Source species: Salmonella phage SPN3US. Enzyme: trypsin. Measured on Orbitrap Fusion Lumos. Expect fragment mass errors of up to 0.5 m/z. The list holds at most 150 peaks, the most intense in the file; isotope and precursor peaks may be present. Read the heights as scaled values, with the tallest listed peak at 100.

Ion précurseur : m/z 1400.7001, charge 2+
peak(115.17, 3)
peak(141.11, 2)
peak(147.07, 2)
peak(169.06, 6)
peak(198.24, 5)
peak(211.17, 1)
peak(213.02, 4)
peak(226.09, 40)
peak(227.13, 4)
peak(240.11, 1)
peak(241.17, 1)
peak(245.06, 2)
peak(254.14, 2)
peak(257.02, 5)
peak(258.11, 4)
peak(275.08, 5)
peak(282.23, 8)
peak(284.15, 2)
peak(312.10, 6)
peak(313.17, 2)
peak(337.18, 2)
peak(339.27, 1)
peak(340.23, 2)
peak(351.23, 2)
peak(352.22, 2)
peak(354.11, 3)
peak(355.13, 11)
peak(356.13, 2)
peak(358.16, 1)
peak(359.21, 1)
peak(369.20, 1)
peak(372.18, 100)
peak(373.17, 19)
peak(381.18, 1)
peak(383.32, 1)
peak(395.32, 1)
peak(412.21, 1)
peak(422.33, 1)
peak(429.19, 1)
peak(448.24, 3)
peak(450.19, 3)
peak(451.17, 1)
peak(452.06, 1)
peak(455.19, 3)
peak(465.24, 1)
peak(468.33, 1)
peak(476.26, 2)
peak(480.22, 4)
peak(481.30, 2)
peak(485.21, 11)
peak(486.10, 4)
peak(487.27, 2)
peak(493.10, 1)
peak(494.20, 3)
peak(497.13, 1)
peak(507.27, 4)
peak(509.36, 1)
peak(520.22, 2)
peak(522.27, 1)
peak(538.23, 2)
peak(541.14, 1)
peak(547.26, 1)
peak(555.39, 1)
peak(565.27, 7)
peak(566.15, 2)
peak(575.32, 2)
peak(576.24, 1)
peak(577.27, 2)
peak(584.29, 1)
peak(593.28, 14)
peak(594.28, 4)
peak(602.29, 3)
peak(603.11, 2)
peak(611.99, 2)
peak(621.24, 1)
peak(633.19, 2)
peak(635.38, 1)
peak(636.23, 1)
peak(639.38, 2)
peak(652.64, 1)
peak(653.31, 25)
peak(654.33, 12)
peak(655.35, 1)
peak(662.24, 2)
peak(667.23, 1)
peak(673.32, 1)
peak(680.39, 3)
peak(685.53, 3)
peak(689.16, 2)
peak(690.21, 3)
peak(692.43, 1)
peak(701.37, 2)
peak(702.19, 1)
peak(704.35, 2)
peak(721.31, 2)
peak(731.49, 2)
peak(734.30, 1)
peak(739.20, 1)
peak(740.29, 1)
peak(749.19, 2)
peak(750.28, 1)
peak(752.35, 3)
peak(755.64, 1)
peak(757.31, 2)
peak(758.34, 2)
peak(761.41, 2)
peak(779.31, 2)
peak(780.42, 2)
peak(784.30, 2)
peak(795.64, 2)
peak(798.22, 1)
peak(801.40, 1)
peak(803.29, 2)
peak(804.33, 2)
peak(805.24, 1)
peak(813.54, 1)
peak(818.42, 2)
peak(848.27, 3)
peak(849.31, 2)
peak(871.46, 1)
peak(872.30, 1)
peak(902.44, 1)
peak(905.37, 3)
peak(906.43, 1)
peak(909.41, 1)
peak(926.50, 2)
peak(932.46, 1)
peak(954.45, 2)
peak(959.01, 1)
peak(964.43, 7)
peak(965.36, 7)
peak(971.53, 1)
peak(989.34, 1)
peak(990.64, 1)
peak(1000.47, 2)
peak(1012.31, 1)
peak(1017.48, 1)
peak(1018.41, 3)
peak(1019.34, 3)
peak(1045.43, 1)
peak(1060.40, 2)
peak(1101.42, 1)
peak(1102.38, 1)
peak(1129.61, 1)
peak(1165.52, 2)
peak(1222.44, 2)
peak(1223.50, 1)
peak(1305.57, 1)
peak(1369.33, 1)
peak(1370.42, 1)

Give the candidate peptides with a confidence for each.
M(ox)PLEDFVGLFGM(ox)PALSVPDVPALPQQ
Reliability: 0.99
Could also be: none found

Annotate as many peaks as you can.
ion	m/z
y1	147.07
b2	245.06
y2-H2O	257.02
y2	275.08
b3-H2O	340.23
y3-H2O	354.11
y3-NH3	355.13
y3-NH3 13C	356.13
y3	372.18
y3 13C	373.17
y4	485.21
y4 13C	486.10
b5	602.29
y6	653.31
y6 13C	654.33
a6	721.31
y7	752.35
b7	848.27
b8	905.37
b8 13C	906.43
y9	964.43
b9	1018.41
b10	1165.52

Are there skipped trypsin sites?
None.